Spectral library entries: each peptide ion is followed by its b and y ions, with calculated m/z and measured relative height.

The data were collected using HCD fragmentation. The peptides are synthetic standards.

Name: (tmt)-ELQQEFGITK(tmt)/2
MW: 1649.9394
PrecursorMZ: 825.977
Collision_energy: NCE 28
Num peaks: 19
359.213 92 b(1)
376.276 65 y(1)
472.297 78 b(2)
477.323 100 y(2)
590.407 18 y(3)
600.355 78 b(3)
646.874 12 y(9)^2+
647.429 68 y(4)
728.414 52 b(4)
794.497 89 y(5)
857.457 89 b(5)
923.540 50 y(6)
1004.525 48 b(6)
1051.599 58 y(7)
1061.547 31 b(7)
1174.631 47 b(8)
1179.657 45 y(8)
1275.678 25 b(9)
1292.741 42 y(9)

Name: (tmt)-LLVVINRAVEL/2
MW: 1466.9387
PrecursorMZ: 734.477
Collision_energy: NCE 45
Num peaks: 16
132.102 5 y(1)
261.145 3 y(2)
343.254 91 b(1)
456.338 80 b(2)
519.355 12 b(7)^2+
555.407 100 b(3)
587.351 7 y(5)
654.475 91 b(4)
668.929 2 b(10)^2+
701.394 9 y(6)
767.559 21 b(5)
814.478 4 y(7)
881.602 8 b(6)
913.547 11 y(8)
1012.615 25 y(9)
1125.699 18 y(10)

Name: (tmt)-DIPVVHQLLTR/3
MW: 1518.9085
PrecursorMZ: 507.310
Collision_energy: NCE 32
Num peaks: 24
175.119 15 y(1)
276.167 7 y(2)
345.197 13 b(1)
384.230 87 y(6)^2+
389.251 19 y(3)
433.764 14 y(7)^2+
445.768 28 b(6)^2+
458.281 83 b(2)
502.335 57 y(4)
509.798 33 b(7)^2+
531.825 10 y(9)^2+
555.334 11 b(3)
566.340 12 b(8)^2+
588.367 4 y(10)^2+
622.882 4 b(9)^2+
630.393 100 y(5)
654.402 96 b(4)
673.406 1 b(10)^2+
753.471 83 b(5)
767.452 61 y(6)
866.521 15 y(7)
890.530 3 b(6)
965.589 3 y(8)
1062.642 2 y(9)

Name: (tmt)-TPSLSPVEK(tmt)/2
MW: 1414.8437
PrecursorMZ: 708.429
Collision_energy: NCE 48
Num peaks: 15
331.218 100 b(1)
351.223 1 y(4)^2+
376.276 70 y(1)
505.318 45 y(2)
515.303 32 b(3)
543.324 3 y(8)^2+
604.387 12 y(3)
628.387 15 b(4)
701.440 50 y(4)
715.419 12 b(5)
788.472 18 y(5)
901.556 3 y(6)
911.540 1 b(7)
988.588 3 y(7)
1085.640 3 y(8)

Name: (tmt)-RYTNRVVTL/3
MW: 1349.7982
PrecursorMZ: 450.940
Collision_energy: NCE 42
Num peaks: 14
132.102 100 y(1)
193.639 64 b(1)^2+
233.150 71 y(2)
275.171 7 b(2)^2+
325.695 29 b(3)^2+
382.716 64 b(4)^2+
386.271 14 b(1)
460.767 50 b(5)^2+
510.301 21 b(6)^2+
559.835 7 b(7)^2+
701.430 7 y(6)
764.425 36 b(4)
802.478 7 y(7)
965.541 7 y(8)

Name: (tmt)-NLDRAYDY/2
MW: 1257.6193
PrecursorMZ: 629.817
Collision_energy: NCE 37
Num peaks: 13
182.081 15 y(1)
297.108 11 y(2)
344.213 15 b(1)
364.716 25 b(4)^2+
400.235 6 b(5)^2+
457.297 18 b(2)
481.766 13 b(6)^2+
539.280 100 b(7)^2+
572.324 40 b(3)
687.310 25 y(5)
728.425 2 b(4)
802.337 5 y(6)
915.421 6 y(7)

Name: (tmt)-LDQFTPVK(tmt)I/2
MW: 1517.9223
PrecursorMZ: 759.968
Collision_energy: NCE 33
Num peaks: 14
343.254 35 b(1)
458.281 100 b(2)
489.360 28 y(2)
586.340 27 b(3)
588.428 3 y(3)
685.481 81 y(4)
694.421 78 b(8)^2+
733.408 34 b(4)
786.529 33 y(5)
834.456 42 b(5)
933.597 17 y(6)
1030.577 10 b(7)
1061.656 30 y(7)
1176.683 18 y(8)

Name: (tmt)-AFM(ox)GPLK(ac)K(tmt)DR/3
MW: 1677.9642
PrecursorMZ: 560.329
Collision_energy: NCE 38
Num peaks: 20
175.119 100 y(1)
290.146 5 y(2)
301.207 38 b(1)
324.206 4 y(3)^2+
409.258 6 y(4)^2+
448.276 23 b(2)
514.327 18 y(6)^2+
542.837 32 y(7)^2+
595.311 5 b(3)
616.355 2 y(8)^2+
647.404 3 y(3)
652.333 18 b(4)
689.889 5 y(9)^2+
695.420 3 b(8)^2+
752.934 17 b(9)^2+
817.509 4 y(4)
862.469 1 b(6)
930.593 2 y(5)
1027.646 2 y(6)
1084.668 4 y(7)

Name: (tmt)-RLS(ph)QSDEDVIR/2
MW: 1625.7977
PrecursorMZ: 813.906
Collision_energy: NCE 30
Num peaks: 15
175.119 60 y(1)
288.203 5 y(2)
386.271 34 b(1)
387.271 100 y(3)
499.355 11 b(2)
502.298 18 y(4)
620.774 6 b(8)^2+
631.341 63 y(5)
670.308 7 b(9)^2+
726.850 7 b(10)^2+
746.368 6 y(6)
833.400 16 y(7)
961.458 17 y(8)
996.471 12 b(6)
1240.541 12 b(8)

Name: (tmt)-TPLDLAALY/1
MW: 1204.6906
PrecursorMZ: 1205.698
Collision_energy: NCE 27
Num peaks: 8
331.218 21 b(1)
541.355 9 b(3)
656.382 69 b(4)
769.466 35 b(5)
840.503 59 b(6)
875.487 18 y(8)
911.540 90 b(7)
1024.624 100 b(8)

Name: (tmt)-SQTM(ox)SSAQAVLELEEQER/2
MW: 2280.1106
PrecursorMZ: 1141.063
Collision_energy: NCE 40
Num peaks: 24
175.119 86 y(1)
304.162 13 y(2)
317.202 100 b(1)
432.220 54 y(3)
445.261 70 b(2)
546.308 55 b(3)
561.263 62 y(4)
690.305 17 y(5)
693.344 8 b(4)
780.376 6 b(5)
803.389 99 y(6)
867.408 8 b(6)
932.432 22 y(7)
938.445 9 b(7)
1045.516 40 y(8)
1066.504 12 b(8)
1137.541 10 b(9)
1144.584 27 y(9)
1215.622 34 y(10)
1236.609 4 b(10)
1343.680 17 y(11)
1414.717 44 y(12)
1501.749 37 y(13)
1588.781 30 y(14)

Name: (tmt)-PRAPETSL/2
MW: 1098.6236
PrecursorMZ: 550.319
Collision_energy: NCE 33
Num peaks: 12
132.102 17 y(1)
219.134 53 y(2)
320.182 13 y(3)
326.211 9 b(4)^2+
390.732 84 b(5)^2+
441.256 57 b(6)^2+
484.772 100 b(7)^2+
546.277 28 y(5)
554.361 18 b(3)
780.457 24 b(5)
881.504 19 b(6)
968.536 5 b(7)

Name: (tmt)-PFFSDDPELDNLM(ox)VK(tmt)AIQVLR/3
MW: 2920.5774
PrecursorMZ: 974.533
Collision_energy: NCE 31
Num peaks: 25
175.119 19 y(1)
288.203 3 y(2)
474.291 9 b(2)
515.330 3 y(4)
528.858 3 y(7)^2+
578.392 6 y(8)^2+
621.360 9 b(3)
651.910 3 y(9)^2+
699.451 6 y(6)
765.474 41 y(11)^2+
823.419 25 b(5)
879.529 6 y(13)^2+
938.446 100 b(6)
992.577 78 y(15)^2+
1050.090 12 y(16)^2+
1056.709 6 y(7)
1112.074 3 b(15)^2+
1151.120 6 y(18)^2+
1155.777 3 y(8)
1164.541 12 b(8)
1204.135 3 b(17)^2+
1224.654 3 y(19)^2+
1268.164 3 b(18)^2+
1374.240 6 b(20)^2+
1392.652 19 b(10)